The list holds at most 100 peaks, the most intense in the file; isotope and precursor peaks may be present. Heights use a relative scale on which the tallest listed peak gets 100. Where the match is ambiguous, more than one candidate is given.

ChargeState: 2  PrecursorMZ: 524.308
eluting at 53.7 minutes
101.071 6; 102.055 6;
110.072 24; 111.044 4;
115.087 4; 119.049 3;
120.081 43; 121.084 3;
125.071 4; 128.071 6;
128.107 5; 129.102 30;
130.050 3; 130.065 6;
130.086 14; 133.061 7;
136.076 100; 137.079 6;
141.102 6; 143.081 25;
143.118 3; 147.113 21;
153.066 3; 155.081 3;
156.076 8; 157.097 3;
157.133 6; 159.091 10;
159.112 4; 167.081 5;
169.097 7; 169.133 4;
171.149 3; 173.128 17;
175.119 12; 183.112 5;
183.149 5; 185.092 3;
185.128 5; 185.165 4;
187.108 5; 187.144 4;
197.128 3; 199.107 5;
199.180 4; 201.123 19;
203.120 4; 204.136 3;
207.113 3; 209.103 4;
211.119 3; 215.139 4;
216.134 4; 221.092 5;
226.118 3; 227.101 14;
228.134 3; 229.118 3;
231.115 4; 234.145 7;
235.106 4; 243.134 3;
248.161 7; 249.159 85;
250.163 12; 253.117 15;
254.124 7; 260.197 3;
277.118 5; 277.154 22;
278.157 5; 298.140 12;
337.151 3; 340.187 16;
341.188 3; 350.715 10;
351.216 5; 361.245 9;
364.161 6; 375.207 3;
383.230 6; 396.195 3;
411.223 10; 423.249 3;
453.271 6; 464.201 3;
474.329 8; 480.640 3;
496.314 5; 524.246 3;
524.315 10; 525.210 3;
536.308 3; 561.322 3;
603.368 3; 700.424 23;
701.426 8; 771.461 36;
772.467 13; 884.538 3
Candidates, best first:
#1 YIAPEILTK, firm, 99%
Molecular formula: C50H82N10O14; Theoretical neutral mass: 1046.6012 Da; Protein match: Serine/threonine-protein kinase polo (polo, P52304); Position in protein: 189-197; Protein's organism: Drosophila melanogaster; Precursor neutral mass: 1046.601 Da; Peptide ends: one end was not made by the enzyme; Residues whose order the peaks leave open: none
Ion assignments:
136.076: immonium Y
249.159: a2
771.461: y7
129.102: y1-H2O
700.424: y6
277.154: b2
147.113: y1
340.187: PEI internal
130.086: y1-NH3
772.467: y7 M+1
298.140: APE internal
250.163: a2 M+1
350.715: y6²⁺
411.223: IAPE internal
361.245: y3
701.426: y6 M+1
474.329: y4
248.161: y2
102.055: immonium E
137.079: immonium Y M+1
453.271: PEIL internal
351.216: y6²⁺ M+1
278.157: b2 M+1
603.368: y5
884.538: y8
341.188: PEI internal M+1

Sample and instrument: Organism(s): Drosophila melanogaster. Proteolysis was carried out with trypsin. MS/MS on Q Exactive, fragmentation by HCD.